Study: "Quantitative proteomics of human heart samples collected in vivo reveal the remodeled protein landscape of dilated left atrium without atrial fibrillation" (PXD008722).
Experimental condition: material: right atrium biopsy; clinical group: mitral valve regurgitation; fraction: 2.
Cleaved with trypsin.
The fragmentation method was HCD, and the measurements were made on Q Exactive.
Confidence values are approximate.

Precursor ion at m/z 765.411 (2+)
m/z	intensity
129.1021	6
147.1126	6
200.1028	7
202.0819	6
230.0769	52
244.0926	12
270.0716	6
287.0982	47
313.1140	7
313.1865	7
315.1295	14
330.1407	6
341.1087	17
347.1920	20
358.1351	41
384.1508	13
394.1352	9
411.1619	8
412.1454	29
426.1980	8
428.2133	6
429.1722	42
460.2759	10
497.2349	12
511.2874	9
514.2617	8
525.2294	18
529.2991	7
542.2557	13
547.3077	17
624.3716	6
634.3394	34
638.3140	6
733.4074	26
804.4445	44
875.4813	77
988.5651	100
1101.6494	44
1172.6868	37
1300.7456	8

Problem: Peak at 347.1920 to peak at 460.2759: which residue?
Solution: Here the gap is 113.0839, a match for leucine or isoleucine (L/I) with its residue mass of 113.0841.

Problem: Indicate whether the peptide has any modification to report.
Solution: Yes. Reportable: deamidation on Q15.

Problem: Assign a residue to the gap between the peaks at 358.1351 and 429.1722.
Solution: They sit 71.0371 apart, and that matches alanine (A) (residue mass 71.0371).

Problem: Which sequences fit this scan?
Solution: NDGAAILAAVSSIAQ(deam)K - 98%

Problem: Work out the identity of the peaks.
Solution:
147.1126  y1
347.1920  y3
460.2759  y4
547.3077  y5
634.3394  y6
733.4074  y7
804.4445  y8
875.4813  y9
988.5651  y10
1101.6494  y11
1172.6868  y12
1300.7456  y14
230.0769  b2
287.0982  b3
358.1351  b4
429.1722  b5
542.2557  b6
129.1021  y1-H2O
529.2991  y5-H2O
270.0716  b3-NH3
341.1087  b4-NH3
411.1619  b5-H2O
412.1454  b5-NH3
525.2294  b6-NH3
638.3140  b7-NH3
202.0819  a2
330.1407  a4
514.2617  a6
200.1028  internal GAA
244.0926  internal DGA
313.1865  internal GAAI
315.1295  internal DGAA

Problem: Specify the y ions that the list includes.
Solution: y1, y3, y4, y5, y6, y7, y8, y9, y10, y11, y12 and y14.

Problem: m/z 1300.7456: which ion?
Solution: m/z 1300.7456 is due to y14, that is, the last 14 residues (GAAILAAVSSIAQK), charge 1+.